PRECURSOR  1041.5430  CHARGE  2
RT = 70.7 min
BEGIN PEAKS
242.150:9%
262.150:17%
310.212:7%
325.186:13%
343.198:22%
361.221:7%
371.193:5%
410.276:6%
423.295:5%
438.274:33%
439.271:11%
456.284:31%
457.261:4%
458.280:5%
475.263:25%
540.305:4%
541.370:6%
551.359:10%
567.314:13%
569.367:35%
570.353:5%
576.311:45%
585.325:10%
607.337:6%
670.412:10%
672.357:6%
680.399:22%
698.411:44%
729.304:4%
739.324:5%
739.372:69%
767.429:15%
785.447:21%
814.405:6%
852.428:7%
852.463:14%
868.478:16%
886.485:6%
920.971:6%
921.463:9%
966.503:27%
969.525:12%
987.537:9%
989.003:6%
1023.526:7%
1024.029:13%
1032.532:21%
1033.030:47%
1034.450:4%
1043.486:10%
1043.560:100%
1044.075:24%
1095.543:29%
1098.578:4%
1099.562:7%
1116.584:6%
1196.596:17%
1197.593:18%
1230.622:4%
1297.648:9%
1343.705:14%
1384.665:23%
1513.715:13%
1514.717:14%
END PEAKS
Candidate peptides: no reliable match
Precursor neutral mass: 2081.071 Da

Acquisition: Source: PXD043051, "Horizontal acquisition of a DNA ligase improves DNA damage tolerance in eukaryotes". Taxonomy: Adineta vaga. Sample details: material: whole animal soluble protein extract. The protein sample was treated with trypsin for digestion. Spectrometer: timsTOF Pro.